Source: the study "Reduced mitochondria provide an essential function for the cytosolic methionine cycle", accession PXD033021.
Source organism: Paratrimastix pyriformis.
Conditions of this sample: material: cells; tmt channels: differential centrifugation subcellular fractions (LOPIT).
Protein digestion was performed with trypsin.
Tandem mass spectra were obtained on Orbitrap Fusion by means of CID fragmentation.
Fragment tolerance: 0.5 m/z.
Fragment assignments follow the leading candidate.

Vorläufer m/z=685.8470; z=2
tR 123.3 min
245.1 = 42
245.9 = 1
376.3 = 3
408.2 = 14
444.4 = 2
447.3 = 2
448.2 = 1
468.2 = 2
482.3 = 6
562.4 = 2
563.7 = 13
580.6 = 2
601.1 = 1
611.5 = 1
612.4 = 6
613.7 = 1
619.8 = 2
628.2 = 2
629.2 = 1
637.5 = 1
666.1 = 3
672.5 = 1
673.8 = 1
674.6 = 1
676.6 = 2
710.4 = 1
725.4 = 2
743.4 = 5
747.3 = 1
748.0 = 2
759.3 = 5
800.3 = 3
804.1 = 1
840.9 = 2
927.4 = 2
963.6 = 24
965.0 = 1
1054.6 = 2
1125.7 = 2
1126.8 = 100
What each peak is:
245.1,y2+
408.2,y3+
612.4,b4+
628.2,y5+
629.2,y5+ isotope
743.4,b5+
759.3,y6+
800.3,b6+
963.6,b7+
1126.8,b8+
Proposed peptide: [TMT6plex]-TLPAMGYYPE, 99%
Precursor error: +0.3 ppm
Intensity explained: 76%
Cleavages seen: 5 of 9
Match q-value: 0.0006
Organism: Paratrimastix pyriformis
Observed mass: 1369.679 Da
Peptide ends: one end was not made by the enzyme